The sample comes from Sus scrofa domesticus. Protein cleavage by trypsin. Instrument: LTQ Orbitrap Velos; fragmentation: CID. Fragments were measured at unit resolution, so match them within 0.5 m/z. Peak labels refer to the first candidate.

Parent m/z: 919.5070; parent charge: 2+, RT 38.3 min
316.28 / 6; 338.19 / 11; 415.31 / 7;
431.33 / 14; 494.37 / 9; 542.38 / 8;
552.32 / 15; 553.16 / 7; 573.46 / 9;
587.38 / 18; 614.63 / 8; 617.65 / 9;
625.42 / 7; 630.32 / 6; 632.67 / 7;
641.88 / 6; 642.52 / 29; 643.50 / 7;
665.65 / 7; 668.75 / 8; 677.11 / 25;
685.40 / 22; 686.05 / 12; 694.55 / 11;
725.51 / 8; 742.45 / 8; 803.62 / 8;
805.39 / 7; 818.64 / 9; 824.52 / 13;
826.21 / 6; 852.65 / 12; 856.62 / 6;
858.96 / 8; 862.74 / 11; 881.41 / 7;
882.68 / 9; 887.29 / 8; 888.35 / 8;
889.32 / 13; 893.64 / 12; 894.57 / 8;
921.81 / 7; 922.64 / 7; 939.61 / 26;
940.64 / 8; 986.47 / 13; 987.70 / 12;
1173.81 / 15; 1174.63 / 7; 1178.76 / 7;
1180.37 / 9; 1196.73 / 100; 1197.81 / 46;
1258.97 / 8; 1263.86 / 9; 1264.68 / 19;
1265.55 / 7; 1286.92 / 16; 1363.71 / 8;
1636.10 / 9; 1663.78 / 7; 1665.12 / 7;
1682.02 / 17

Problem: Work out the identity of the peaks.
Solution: 338.19: y2 +YR; 552.32: y4 +TI; 665.65: y5 +I; 986.47: y8 +SPH; 1196.73: y10 +PL; 677.11: y11++ +R; 862.74: y15++; 642.52: b6; 852.65: b8 +PL; 939.61: b9 +S; 1173.81: b11 +PH; 587.38: b11++; 1286.92: b12 +I; 694.55: b13++ +T; 1663.78: b15 +IY; 882.68: y7-NH3; 1178.76: y10-H2O; 625.42: b6-NH3; 922.64: b9-NH3; 614.63: a6; 643.50: b6 iso1; 940.64: b9 iso1; 1174.63: b11 iso1; 1197.81: y10 iso1

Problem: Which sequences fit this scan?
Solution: NLGSNRPLSPHITIYR, probability 0.99

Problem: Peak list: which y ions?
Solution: y2, y4, y5, y8, y10, y11 and y15.

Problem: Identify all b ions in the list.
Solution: b6, b8, b9, b11, b12, b13 and b15.

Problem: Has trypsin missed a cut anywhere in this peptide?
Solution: None.